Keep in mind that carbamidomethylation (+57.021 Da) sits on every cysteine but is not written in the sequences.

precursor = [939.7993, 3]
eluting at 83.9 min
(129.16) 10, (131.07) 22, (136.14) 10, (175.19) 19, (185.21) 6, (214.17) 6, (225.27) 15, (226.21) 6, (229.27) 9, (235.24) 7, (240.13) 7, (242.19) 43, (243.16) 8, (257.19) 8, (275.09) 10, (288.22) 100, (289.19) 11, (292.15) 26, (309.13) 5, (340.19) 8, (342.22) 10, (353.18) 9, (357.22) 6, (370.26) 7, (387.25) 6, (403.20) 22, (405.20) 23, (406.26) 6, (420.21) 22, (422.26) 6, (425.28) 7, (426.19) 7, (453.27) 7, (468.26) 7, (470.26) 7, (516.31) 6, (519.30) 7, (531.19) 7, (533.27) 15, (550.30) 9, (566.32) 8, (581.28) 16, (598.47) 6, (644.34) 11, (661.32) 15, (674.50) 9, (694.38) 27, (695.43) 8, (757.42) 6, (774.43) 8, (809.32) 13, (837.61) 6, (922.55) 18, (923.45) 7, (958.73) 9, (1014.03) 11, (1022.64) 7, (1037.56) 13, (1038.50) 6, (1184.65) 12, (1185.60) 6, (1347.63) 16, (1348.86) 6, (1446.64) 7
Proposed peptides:
1) LQM[Dioxidation]QQLQQNNIVYFDLDKYDIR, 90%
Mods: dioxidation on M3; Formula: C124H193N33O40S; Calculated mass: 2816.3803 Da; Backbone bonds with an ion: 18 of 21; Observed mass: 2816.376 Da
Fragment assignments: 288.22 [y2+]; 242.19 [b2+]; 694.38 [y5+]; 405.20 [b3+]; 403.20 [y3+]; 175.19 [y1+]; 922.55 [y7+]; 1347.63 [y10+]; 533.27 [b4+]; 661.32 [b5+]; 1037.56 [y8+]; 809.32 [y6+]; 1184.65 [y9+]; 644.34 [b5-NH3+]; 136.14 [immonium Y]; 674.50 [y10++]; 958.73 [y15++]; 566.32 [y4+]; 774.43 [b6+]; 695.43 [y5+ M+1]; 923.45 [y7+ M+1]; 1446.64 [y11+]; 1022.64 [y16++]; 519.30 [y8++]; 214.17 [a2+]; 837.61 [y13++]; 387.25 [b3-H2O+]; 406.26 [b3+ M+1]; 1038.50 [y8+ M+1]; 1185.60 [y9+ M+1]; 757.42 [b6-NH3+]

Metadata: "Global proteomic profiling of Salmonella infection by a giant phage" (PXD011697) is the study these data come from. The sample: organism: Salmonella enterica serovar Typhimurium; material: cells; medium: M9CA medium with glucose. Proteins were subjected to digestion with trypsin. Acquisition instrument: Orbitrap Fusion Lumos. Low-resolution MS/MS; allow 0.5 m/z on fragment masses.